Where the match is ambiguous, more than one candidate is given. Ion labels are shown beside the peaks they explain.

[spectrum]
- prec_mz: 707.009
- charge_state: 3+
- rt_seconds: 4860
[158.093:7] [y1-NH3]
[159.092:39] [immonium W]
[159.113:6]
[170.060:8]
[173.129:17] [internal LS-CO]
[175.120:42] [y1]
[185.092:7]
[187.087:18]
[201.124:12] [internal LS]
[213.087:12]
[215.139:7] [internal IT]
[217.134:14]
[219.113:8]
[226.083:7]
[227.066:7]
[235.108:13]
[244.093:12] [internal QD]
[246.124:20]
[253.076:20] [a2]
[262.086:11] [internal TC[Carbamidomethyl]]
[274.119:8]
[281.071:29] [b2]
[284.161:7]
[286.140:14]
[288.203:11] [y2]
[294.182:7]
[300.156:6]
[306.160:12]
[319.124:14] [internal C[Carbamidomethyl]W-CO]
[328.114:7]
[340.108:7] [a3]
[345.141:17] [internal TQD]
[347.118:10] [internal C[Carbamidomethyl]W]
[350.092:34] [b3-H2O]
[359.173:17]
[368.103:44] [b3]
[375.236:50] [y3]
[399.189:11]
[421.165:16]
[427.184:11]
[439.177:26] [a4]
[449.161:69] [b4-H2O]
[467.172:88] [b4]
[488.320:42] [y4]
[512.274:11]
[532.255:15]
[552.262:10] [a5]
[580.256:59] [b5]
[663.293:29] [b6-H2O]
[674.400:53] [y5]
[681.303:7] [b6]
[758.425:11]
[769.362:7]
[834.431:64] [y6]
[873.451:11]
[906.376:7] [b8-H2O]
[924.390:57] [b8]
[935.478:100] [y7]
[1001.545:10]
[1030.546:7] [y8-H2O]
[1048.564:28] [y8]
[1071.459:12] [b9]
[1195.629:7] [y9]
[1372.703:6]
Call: C[Pyro-carbamidomethyl]HSVITQDFLTC[Carbamidomethyl]WLSIR, probability 75%

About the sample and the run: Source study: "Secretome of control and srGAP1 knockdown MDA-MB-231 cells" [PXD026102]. organism=Homo sapiens. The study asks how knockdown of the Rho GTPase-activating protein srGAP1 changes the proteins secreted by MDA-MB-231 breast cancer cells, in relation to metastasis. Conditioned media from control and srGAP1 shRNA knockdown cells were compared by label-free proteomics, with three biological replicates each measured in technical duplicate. Sample details: strain: MDA-MB-231; material: conditioned medium (secretome); health: breast cancer; time: 48 h conditioning. Protease: trypsin. Spectrometer: Q Exactive HF.